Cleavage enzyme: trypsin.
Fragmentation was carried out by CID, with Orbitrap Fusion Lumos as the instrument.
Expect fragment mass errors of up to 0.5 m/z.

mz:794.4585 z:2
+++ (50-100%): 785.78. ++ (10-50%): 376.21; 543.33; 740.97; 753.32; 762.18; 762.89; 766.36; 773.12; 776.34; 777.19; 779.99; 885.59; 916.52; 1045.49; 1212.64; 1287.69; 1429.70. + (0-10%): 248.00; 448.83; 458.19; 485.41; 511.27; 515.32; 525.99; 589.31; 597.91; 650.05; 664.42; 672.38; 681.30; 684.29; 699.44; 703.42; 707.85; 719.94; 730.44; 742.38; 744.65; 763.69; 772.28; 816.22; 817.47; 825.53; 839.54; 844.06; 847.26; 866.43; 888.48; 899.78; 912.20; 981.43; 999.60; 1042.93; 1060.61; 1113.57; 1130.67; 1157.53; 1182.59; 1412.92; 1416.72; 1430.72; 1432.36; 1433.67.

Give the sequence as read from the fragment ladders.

The precursor is at m/z 794.4585, its charge is 2+, and its neutral mass is 1586.902 Da.

The y ladder begins at 19.018 (water plus a proton) and is read from the C-terminus:
y1 376.21: +357.19 = K(+229.16)
y3 589.31: +213.10 = a gap (could be G + R, or N + V, in either order)
y4 703.42: +114.11 = N
y5 817.47: +114.05 = N
y6 916.52: +99.05 = V
y7 1045.49: +128.97 = E
y9 1287.69: +242.20 = a gap (could be E + L/I, or N + Q, in either order)
The whole peptide (MH+) lies 300.22 above the last y ion, matching A with the terminal +229.16

b ladder, read from the N-terminal end, beginning with a proton (1.007):
b(n) 543.33: +542.32 = an unassigned stretch
b(n) 672.38: +129.05 = E
b(n) 885.59: +213.21 = a gap (could be G + R, or N + V, in either order)
b(n) 999.60: +114.01 = N
b(n) 1113.57: +113.97 = N
b(n) 1212.64: +99.07 = V
Gap between the last b ion and the whole peptide (MH+, less water): 357.26 = K(+229.16)

So far the sequence reads (tmt)-A<gap 242.20>EVNNNVK(tmt), with masses in place of the unread parts.

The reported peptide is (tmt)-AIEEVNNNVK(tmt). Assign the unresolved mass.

242.20: IE, 242.127 by calculation
Calculated mass 1586.903 Da; observed 1586.902 Da.

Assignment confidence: 0.99
Fragment assignments: 376.21 y1 | 515.32 a3 | 543.33 b3 | 589.31 y3 | 672.38 b4 | 703.42 y4 | 753.32 b5-18 | 785.78 prec-18^2+ | 817.47 y5 | 885.59 b6 | 916.52 y6 | 981.43 b7-18 | 999.60 b7 | 1045.49 y7 | 1113.57 b8 | 1157.53 y8-17 | 1212.64 b9 | 1287.69 y9